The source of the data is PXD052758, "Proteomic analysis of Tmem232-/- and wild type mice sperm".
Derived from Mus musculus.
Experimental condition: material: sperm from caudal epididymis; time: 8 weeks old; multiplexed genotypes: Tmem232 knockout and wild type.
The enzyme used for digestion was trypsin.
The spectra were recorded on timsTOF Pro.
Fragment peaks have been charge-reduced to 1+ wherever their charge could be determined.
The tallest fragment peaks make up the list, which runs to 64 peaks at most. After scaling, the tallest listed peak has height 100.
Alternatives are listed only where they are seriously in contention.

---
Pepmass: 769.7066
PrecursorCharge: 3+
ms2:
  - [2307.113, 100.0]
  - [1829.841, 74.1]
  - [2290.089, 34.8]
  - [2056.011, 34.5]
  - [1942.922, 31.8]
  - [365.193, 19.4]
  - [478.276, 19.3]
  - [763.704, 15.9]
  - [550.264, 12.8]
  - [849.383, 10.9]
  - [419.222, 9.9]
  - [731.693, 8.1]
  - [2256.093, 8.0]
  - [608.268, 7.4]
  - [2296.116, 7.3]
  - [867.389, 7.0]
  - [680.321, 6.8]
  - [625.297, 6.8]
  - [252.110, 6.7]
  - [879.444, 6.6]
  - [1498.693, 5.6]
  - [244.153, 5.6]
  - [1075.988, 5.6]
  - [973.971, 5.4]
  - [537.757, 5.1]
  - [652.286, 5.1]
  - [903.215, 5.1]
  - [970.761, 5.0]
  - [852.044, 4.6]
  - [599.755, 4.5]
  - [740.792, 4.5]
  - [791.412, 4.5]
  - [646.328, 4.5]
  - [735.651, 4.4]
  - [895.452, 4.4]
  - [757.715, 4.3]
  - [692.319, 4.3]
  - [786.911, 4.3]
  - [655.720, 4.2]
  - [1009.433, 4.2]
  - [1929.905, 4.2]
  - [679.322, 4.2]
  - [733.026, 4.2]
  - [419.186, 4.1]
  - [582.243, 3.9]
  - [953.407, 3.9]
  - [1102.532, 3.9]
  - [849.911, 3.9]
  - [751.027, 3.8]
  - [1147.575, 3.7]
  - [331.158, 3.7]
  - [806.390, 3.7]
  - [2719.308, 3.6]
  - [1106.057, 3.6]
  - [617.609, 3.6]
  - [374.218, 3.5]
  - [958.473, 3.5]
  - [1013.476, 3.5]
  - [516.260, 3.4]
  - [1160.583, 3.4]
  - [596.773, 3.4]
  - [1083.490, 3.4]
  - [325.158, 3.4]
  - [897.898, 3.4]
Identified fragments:
- b2, 252.110
- y6-NH3^2, 331.158
- b3, 365.193
- y4, 419.222
- b4, 478.276
- y5, 550.264
- b10-NH3^2, 599.755
- b10^2, 608.268
- y19^3, 731.693
- precursor-H2O^3, 763.704
- y7, 791.412
- b14-H2O^2, 806.390
- b13-H2O, 1498.693
- y16, 1829.841
- y17, 1942.922
- y18, 2056.011
- precursor, 2307.113
Sequence: NHILPPMDHC[Carbamidomethyl]TISLQMGTNK - 90%
Modifications: carbamidomethylation on C10; Elemental formula: C97H159N29O30S3; Calculated monoisotopic mass: 2306.0970 Da; Precursor mass error: +0.4 ppm; Matched intensity: 59%; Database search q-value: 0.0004; Protein's organism: Mus musculus; Precursor neutral mass: 2306.098 Da